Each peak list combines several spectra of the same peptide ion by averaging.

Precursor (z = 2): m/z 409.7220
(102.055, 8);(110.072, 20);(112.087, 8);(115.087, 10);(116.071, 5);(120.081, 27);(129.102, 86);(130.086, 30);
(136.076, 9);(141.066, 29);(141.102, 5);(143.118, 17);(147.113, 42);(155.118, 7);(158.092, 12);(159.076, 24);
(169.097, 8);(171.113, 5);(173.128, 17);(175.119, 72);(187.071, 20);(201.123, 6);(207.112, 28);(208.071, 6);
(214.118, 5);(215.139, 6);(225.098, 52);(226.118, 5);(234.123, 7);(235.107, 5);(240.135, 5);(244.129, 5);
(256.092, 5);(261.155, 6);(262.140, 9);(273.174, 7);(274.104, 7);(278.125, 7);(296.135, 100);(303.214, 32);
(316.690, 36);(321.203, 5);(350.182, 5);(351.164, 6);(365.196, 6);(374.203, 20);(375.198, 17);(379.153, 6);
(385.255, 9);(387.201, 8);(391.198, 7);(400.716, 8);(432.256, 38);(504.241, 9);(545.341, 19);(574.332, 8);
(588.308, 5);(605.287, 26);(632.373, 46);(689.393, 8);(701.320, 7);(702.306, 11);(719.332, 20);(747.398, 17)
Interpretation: ADSLEKR (prob. 99%)
Modified residues: none | Elemental formula: C33H59N11O13 | Calculated mass: 817.4294 Da | Backbone bonds with an ion: 6 of 6
Marked peaks: Imm-E at 102.055, Imm-R-NH3 at 112.087, y_1-NH3 at 158.092, a_2 at 159.076, y_1 at 175.119, b_2 at 187.071, b_3-H2O at 256.092, y_4++ at 273.174, b_3 at 274.104, y_2 at 303.214, y_5++ at 316.690, y_6-H2O++ at 365.196, y_6++ at 374.203, prec-H2O++ at 400.716, y_3 at 432.256, y_4 at 545.341, y_5 at 632.373, y_6 at 747.398

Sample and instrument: The biological material was derived from Escherichia coli. Fragmentation was carried out by HCD.